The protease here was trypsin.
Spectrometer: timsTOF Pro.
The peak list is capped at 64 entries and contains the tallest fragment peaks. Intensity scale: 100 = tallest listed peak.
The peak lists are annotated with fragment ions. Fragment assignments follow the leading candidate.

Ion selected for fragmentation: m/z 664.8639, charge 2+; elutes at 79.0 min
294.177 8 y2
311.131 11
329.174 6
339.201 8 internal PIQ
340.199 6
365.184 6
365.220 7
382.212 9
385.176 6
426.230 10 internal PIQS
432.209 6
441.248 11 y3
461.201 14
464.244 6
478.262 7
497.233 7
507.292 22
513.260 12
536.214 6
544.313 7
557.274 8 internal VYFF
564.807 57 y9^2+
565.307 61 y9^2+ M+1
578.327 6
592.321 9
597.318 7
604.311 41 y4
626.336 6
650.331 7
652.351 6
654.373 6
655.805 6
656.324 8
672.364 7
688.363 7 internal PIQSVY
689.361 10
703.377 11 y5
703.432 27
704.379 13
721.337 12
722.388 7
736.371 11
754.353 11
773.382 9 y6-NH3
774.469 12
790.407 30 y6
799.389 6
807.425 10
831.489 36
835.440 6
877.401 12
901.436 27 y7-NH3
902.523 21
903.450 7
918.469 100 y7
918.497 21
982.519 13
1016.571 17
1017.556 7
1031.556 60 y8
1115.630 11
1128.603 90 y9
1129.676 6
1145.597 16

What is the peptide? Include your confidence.
SLPIQSVYFFK (99%)

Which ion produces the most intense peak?
m/z 918.469 represents y7, namely the last 7 residues (QSVYFFK), charge 1+.